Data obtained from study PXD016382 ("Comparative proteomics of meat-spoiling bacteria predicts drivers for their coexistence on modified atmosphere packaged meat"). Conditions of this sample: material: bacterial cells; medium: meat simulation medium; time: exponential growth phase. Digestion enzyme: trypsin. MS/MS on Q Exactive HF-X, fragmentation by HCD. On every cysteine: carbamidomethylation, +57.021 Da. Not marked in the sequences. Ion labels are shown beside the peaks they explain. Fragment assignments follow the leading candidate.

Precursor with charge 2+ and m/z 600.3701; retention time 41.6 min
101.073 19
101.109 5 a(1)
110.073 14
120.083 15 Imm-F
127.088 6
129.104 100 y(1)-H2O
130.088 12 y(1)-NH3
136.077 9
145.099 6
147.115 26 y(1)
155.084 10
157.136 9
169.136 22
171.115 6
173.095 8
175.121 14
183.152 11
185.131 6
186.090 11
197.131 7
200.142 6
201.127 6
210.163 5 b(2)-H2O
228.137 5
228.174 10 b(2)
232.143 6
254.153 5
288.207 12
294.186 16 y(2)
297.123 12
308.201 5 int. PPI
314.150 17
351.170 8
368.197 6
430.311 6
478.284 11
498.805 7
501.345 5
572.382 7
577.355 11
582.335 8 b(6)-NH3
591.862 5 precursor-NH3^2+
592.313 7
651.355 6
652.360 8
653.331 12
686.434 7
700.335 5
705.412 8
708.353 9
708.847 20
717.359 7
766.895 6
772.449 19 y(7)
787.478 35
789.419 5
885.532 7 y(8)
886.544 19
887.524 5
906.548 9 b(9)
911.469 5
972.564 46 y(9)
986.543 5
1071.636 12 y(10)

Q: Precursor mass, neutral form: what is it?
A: Taking the proton mass 1.00728 off the m/z and then multiplying by 2 gives 1198.726 Da.

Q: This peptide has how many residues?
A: Length: 11 residues.

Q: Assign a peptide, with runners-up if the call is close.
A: KVSIGNPPIFK (very strong, 99%)
Apparently also in the isolation window: ANQVTNAAGLLK/2 at m/z 600.35, with b(2) 186.090, b(3) 314.150, y(4) 430.311, y(5) 501.345, y(6) 572.382, y(7) 686.434, y(8) 787.478, y(9) 886.544